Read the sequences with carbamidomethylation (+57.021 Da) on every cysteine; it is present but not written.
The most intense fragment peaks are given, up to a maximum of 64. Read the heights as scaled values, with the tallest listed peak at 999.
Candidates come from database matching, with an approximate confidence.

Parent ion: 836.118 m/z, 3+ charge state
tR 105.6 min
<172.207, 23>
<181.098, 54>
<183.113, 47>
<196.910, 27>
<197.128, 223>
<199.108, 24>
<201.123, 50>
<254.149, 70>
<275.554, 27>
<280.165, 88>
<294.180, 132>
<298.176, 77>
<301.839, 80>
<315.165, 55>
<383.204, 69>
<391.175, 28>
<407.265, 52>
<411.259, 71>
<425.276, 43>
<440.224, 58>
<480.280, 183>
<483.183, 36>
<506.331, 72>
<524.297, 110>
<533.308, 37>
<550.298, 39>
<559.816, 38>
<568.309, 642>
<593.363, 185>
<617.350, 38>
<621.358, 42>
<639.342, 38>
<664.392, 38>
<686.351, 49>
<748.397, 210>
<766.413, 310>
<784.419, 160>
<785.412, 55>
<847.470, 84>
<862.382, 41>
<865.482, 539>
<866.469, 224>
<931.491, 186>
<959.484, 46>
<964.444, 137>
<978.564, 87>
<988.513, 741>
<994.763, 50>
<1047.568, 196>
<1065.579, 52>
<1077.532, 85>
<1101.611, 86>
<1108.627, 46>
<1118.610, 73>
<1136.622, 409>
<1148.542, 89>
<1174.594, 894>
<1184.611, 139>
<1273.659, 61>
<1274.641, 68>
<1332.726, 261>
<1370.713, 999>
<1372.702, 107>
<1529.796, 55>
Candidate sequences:
- KGEPGVPTVLSAPVWGFYDVLFK | 0.99
Mods: none
Bonds covered: 16 of 22
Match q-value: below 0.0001
Observed mass: 2505.332 Da
Order not shown by the fragments: K1-E3, P4-V6, P7-T8, F22-K23
Peaks accounted for: 1370.713 -> y11 | 1174.594 -> y9 | 988.513 -> y8 | 568.309 -> b6 | 865.482 -> b9 | 1136.622 -> b12 | 766.413 -> b8 | 1332.726 -> b14 | 197.128 -> int. VP | 748.397 -> b8-H2O | 1047.568 -> b11-H2O | 931.491 -> y7 | 784.419 -> y6 | 294.180 -> y2 | 524.297 -> b11-H2O++ | 280.165 -> int. VPT-H2O | 978.564 -> b10 | 847.470 -> b9-H2O | 298.176 -> int. VPT | 1118.610 -> b12-H2O | 506.331 -> y4 | 411.259 -> int. PTVL | 254.149 -> int. PGV | 383.204 -> int. PVW | 1273.659 -> y10 | 315.165 -> b3 | 181.098 -> int. PT-H2O | 407.265 -> y3 | 1065.579 -> b11 | 201.123 -> int. TV | 183.113 -> int. TV-H2O | 1108.627 -> a12 | 621.358 -> y5 | 550.298 -> b6-H2O | 559.816 -> b12-H2O++ | 617.350 -> b13++ | 533.308 -> b11++ | 391.175 -> int. WGF | 199.108 -> int. PT

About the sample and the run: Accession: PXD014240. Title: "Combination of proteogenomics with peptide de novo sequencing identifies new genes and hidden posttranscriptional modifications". Taxon: Sordaria macrospora. Recorded for this sample: strain: R19027 (wild type); genotype: wild type; genome: PRJNA391581; material: mycelium; time: 7 days; medium: BMM liquid medium; method: trypsin digestion, pH 8. Enzyme used for proteolysis: trypsin.